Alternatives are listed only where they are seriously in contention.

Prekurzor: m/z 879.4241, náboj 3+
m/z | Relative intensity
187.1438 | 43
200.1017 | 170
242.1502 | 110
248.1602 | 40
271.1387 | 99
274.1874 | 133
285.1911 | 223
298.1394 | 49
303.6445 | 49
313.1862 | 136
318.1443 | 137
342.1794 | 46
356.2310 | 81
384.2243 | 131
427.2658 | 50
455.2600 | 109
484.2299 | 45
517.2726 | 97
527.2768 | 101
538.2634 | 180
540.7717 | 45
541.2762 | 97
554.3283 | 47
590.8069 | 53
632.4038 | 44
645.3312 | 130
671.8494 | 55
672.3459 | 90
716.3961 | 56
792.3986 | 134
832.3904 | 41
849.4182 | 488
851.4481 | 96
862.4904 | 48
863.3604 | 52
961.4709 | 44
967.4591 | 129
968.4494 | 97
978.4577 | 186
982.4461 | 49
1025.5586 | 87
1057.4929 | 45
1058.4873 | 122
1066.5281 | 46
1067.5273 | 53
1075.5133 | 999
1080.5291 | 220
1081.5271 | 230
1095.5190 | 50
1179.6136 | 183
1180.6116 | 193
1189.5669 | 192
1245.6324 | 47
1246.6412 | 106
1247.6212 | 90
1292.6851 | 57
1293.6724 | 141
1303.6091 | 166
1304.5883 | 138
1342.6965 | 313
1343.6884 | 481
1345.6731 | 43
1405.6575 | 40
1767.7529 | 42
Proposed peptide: AAGIAAVDTVYSDVNNPEGFQNEVR 0.99
Modifications: none
Molecular formula: C113H174N32O41
Calculated mass: 2635.2514 Da
Mass error: -0.4 ppm
Matched intensity: 49%
Bonds covered: 14 of 24
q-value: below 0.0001
Protein: Citrate lyase subunit beta (citE, A0AAX1K3W3)
Residues: 185-209
Species: Streptococcus mutans
Precursor neutral mass: 2635.250 Da
Stretches of unproven order: A1-G3, D8-V14, N22-E23, V24-R25
Identified fragments: 200.10 b(3), 242.15 internal AGI, 274.19 y(2), 285.19 a(4), 313.19 b(4), 356.23 a(5), 384.22 b(5), 427.27 a(6), 455.26 b(6), 517.27 y(4), 538.26 y(9)^2, 554.33 b(7), 645.33 y(5), 792.40 y(6), 832.39 y(7)-17, 849.42 y(7), 978.46 y(8), 1057.49 y(9)-18, 1058.49 y(9)-17, 1075.51 y(9), 1189.57 y(10), 1303.61 y(11)

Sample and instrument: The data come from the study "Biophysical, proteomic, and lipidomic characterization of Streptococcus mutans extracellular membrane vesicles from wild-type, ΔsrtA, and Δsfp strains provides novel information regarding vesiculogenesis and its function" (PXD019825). Organism(s): Streptococcus mutans serotype C. Experimental condition: material: cytoplasmic membrane; medium: Terleckyj defined medium; genotype: srtA deletion. The protease used was trypsin. Spectra were acquired on Q Exactive HF.